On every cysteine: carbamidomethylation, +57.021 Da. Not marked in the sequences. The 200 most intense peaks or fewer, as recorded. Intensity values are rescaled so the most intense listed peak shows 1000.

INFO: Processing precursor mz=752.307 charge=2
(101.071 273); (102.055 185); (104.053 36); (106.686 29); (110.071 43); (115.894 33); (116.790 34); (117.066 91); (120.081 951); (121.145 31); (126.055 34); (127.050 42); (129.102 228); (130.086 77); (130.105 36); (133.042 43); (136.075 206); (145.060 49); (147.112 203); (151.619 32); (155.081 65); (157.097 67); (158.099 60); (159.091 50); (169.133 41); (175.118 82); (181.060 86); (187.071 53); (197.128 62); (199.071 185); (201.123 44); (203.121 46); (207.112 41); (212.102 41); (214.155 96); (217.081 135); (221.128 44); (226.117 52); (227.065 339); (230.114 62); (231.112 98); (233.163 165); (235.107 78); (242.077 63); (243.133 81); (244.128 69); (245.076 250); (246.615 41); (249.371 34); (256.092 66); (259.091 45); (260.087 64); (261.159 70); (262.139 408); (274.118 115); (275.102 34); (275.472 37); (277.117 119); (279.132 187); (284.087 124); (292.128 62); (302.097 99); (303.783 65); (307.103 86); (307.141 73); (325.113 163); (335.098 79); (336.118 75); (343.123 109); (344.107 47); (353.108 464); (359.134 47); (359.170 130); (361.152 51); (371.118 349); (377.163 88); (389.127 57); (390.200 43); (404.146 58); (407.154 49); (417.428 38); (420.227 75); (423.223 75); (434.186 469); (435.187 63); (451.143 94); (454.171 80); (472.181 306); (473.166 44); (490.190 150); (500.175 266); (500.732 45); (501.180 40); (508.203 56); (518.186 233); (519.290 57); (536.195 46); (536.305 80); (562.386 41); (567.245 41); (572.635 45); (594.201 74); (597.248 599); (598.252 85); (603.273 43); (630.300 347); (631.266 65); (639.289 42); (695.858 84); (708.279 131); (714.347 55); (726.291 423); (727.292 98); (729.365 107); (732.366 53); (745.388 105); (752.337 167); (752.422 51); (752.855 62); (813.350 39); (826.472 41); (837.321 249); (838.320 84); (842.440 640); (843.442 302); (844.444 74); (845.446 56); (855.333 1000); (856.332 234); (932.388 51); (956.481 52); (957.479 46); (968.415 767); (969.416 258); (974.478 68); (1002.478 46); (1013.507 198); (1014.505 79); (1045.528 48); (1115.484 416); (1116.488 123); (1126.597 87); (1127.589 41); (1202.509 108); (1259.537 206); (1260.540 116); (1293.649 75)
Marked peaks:
147.112	y1
262.139	y2
377.163	y3
434.186	y4
597.248	y5
726.291	y6
855.333	y7
968.415	y8
1115.484	y9
1202.509	y10
1259.537	y11
245.076	b2
302.097	b3
389.127	b4
536.195	b5
129.102	y1-H2O
130.086	y1-NH3
244.128	y2-H2O
708.279	y6-H2O
837.321	y7-H2O
227.065	b2-H2O
284.087	b3-H2O
371.118	b4-H2O
518.186	b5-H2O
631.266	b6-H2O
102.055	a1
217.081	a2
508.203	a5
117.066	internal GS-CO
127.050	internal GS-H2O
145.060	internal GS
207.112	internal SF-CO
233.163	internal FI-CO
235.107	internal SF
242.077	internal DGS-H2O
243.133	internal IE
259.091	internal EE
260.087	internal DGS
261.159	internal FI
274.118	internal GSF-H2O
292.128	internal GSF
336.118	internal YGD
390.200	internal FIE
407.154	internal DGSF
451.143	internal YGDD
120.081	F immonium
136.075	Y immonium
130.105	y1-H2O iso1
435.187	y4 iso1
598.252	y5 iso1
727.292	y6 iso1
838.320	y7-H2O iso1
856.332	y7 iso1
969.416	y8 iso1
1116.488	y9 iso1
1260.540	y11 iso1
Putative peptide: EDGSFIEEYGDDK
Estimated confidence: near certain
Lower-ranked matches: none
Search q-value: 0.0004 | From protein: Fibronectin type III domain-containing protein-like (LOC116286544, A0A6P8GZP3) | Precursor neutral mass: 1502.599 Da | Order not shown by the fragments: E1-D2

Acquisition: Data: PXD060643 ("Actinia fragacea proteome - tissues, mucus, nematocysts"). The material is from Actinia fragacea. Experimental condition: extract: SDT buffer protein extract, trypsin digest. Digest: trypsin. MS2 spectra: HCD, acquired on Q Exactive HF.